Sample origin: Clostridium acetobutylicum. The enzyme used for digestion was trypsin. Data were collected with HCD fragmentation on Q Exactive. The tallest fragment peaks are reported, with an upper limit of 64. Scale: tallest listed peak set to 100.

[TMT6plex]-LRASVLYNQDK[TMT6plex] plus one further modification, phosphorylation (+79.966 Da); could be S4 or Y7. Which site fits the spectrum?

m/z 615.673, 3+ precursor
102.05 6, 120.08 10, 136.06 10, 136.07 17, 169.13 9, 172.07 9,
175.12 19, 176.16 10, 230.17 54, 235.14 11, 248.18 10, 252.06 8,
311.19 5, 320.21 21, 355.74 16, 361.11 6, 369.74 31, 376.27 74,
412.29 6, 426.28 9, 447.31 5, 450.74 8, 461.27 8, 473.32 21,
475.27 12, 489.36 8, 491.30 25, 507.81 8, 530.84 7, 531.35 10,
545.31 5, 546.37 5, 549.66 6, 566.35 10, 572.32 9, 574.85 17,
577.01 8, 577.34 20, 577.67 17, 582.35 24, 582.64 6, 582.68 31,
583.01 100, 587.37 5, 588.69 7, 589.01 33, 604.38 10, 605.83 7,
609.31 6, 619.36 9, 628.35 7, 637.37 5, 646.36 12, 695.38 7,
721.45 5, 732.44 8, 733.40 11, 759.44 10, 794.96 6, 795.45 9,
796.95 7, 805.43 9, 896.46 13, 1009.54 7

The ion evidence from b(6)++ at 475.27, y(5)+ at 896.46 and y(6)+ at 1009.54 matches a modified S4 and not a modification on Y7. The modification is placed on S4, which gives [TMT6plex]-LRAS[Phospho]VLYNQDK[TMT6plex].

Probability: 99%
Peaks accounted for:
| m/z | ion |
|---|---|
| 376.27 | y(1)+ |
| 491.30 | y(2)+ |
| 619.36 | y(3)+ |
| 733.40 | y(4)+ |
| 896.46 | y(5)+ |
| 1009.54 | y(6)+ |
| 475.27 | b(6)++ |
| 320.21 | b(4)-H3PO4++ |
| 369.74 | b(5)-H3PO4++ |
| 426.28 | b(6)-H3PO4++ |
| 507.81 | b(7)-H3PO4++ |
| 583.01 | parent-H3PO4+++ |
| 136.07 | imm(Y) |
| 230.17 | cleaved tag |